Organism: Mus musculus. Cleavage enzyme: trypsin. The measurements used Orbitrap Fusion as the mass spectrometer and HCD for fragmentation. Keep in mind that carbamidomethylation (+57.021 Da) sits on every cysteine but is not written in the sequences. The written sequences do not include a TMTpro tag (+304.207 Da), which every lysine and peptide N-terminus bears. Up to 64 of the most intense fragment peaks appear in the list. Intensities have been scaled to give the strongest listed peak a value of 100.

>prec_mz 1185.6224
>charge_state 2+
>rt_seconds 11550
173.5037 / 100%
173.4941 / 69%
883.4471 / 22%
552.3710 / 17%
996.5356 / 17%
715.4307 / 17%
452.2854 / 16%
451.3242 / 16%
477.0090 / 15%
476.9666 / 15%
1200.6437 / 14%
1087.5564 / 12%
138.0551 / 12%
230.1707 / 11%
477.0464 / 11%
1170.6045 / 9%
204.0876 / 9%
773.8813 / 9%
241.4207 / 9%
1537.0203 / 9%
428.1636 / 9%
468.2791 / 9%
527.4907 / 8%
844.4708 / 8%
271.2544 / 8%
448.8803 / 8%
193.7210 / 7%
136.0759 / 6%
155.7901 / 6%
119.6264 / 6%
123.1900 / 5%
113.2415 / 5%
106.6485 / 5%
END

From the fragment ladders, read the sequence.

At charge 2+, a precursor m/z of 1185.6224 gives a neutral mass of 2369.230 Da.

From the C-terminus, the y series, with water plus one proton (19.018) as its origin:
y1 451.3242: +432.3064 = K(+304.21)
y2 552.3710: +101.0468 = T
y3 715.4307: +163.0597 = Y
y4 844.4708: +129.0401 = E
y6 1087.5564: +243.0856 = a mass that would fit D + Q, or E + N, or G + W
y7 1200.6437: +113.0873 = L/I
From the final y ion to the full peptide (MH+): 1169.59 = residues left unassigned

Reading the b ions from the N-terminus, with a proton (1.007) as the start:
b1 452.2854: +451.2781 = F with the terminal +304.21
b(n) 883.4471: +431.1617 = residues left unassigned
b(n) 996.5356: +113.0885 = L/I
b(n) 1170.6045: +174.0689 = perhaps S + S

That gives F[431.1617]L[174.0689]L[243.0856]EYTK; these steps do not settle the rest. L = Leu or Ile.

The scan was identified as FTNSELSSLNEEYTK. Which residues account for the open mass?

Gap 431.1617 -> TNSE (431.165)
Gap 174.0689 -> SS (174.064)
Gap 243.0856 -> NE (243.086)
The whole peptide comes to 2369.225 Da, against 2369.230 measured.

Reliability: secure
Ion assignments: 136.0759: Imm-Y, 451.3242: y1, 452.2854: b1, 552.3710: y2, 715.4307: y3, 844.4708: y4, 883.4471: b5, 996.5356: b6, 1087.5564: y6, 1170.6045: b8, 1200.6437: y7